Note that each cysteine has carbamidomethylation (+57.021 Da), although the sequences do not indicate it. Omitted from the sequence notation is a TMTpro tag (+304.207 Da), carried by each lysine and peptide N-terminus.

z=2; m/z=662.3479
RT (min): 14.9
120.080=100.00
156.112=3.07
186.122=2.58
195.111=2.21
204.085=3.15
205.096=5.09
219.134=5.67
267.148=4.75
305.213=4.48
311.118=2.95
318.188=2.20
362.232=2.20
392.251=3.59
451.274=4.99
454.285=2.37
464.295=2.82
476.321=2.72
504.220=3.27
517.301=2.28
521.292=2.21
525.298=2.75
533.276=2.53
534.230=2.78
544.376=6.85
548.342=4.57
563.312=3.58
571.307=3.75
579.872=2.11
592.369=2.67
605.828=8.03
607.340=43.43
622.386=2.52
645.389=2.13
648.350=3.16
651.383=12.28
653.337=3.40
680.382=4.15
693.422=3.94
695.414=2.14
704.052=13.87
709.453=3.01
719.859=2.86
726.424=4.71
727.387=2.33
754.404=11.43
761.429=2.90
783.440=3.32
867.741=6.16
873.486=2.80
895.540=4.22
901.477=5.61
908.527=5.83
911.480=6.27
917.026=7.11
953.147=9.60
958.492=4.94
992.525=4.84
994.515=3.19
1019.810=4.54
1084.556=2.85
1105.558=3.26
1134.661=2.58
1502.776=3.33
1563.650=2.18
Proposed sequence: STNFFGFLS
Conf.: high, 98%
Molecular formula: C57[13C]7H91N11[15N]2O17; Theoretical neutral mass: 1322.6831 Da; Precursor error: -1.4 ppm; Share of listed intensity explained: 47%; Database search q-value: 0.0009; Residues whose order the peaks leave open: T2-N3, L8-S9
Matched peaks:
mz,ion
219.134,y(2)
392.251,b(1)
607.340,b(3)
754.404,b(4)
901.477,b(5)
958.492,b(6)
1105.558,b(7)
653.337,precursor-H2O 2+
205.096,int. FG
120.080,Imm-F
305.213,cleaved tag

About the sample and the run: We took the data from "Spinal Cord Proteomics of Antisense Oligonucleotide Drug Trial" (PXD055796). In terms of species, the sample is from Homo sapiens. Conditions of this sample: run type: fraction series; material: spinal cord tissue; extract: high-pH reversed-phase peptide fraction; fraction: 23. Protein cleavage by trypsin. MS/MS on Orbitrap Astral, fragmentation by HCD.